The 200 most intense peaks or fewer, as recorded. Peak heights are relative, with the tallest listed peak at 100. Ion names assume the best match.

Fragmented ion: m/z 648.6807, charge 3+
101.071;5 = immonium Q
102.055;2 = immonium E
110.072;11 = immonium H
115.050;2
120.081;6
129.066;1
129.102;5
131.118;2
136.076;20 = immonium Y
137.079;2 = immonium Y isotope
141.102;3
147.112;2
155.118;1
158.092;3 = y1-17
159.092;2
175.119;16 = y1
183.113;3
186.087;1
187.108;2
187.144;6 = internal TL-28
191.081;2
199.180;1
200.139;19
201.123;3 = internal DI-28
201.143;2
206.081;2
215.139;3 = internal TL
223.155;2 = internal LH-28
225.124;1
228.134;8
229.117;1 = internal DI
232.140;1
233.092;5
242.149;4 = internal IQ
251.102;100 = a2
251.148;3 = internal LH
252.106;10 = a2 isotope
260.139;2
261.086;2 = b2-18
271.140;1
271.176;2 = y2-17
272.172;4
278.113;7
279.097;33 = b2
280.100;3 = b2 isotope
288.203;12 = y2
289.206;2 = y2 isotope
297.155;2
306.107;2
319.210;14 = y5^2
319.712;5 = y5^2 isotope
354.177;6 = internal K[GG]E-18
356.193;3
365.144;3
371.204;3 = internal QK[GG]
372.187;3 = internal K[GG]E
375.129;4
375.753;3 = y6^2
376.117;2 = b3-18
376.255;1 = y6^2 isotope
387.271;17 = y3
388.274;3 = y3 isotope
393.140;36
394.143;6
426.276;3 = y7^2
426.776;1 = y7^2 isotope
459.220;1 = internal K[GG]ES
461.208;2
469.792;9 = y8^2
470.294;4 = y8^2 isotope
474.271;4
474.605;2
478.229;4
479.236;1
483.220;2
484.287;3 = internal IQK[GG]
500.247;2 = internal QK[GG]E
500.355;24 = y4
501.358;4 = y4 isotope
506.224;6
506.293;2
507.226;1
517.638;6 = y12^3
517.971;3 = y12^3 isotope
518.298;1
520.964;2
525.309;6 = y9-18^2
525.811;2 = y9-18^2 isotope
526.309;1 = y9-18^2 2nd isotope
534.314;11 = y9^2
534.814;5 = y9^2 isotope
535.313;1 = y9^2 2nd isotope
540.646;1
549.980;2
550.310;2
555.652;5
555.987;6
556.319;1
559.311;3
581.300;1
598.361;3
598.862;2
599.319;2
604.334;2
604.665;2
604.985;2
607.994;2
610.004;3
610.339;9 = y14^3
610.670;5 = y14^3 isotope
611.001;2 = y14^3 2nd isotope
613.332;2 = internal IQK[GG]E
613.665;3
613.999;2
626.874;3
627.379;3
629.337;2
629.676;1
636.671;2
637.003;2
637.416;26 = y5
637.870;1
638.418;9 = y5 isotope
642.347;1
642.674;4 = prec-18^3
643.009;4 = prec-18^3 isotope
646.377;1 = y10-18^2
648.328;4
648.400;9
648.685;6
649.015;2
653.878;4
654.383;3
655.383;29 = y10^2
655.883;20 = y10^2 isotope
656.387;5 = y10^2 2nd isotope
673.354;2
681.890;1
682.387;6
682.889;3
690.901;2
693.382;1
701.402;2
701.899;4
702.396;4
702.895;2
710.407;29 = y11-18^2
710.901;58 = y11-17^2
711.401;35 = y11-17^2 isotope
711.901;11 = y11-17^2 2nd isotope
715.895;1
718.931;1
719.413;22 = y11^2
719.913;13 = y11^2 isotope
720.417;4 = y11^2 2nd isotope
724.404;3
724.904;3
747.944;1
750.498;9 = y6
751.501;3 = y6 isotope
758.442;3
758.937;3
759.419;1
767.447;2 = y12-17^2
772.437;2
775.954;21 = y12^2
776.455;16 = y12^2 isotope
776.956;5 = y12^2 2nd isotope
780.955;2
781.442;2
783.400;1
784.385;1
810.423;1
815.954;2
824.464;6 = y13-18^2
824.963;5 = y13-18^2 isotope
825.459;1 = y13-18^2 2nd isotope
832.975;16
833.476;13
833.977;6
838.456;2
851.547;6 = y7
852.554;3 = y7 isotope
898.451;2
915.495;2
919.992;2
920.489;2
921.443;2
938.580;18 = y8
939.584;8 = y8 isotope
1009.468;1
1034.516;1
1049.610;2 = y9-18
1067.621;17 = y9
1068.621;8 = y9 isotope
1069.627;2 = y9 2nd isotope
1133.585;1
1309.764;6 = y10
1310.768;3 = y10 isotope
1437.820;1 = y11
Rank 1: DYDIQK[GG]ESTLHLVLR
Estimated confidence: high
PTMs: a diglycine remnant of ubiquitin on K6 | Chemical formula: C85H138N24O28 | Monoisotopic mass: 1943.0112 Da | Explained intensity: 69% | Backbone bonds with an ion: 14 of 14 | Specificity: one end was not made by the enzyme | Order not fixed by the main ion series: none

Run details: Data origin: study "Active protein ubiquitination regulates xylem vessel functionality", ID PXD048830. Source species: Arabidopsis thaliana. Sample details: material: seedling; treatment: dexamethasone (DEX); dose: 10 uM; time: 6 h; medium: Murashige and Skoog medium; extract: ubiquitin remnant (K-ε-GG) peptide immunoprecipitation. The digestion used trypsin. The instrument was Q Exactive Plus, and the fragmentation method was HCD.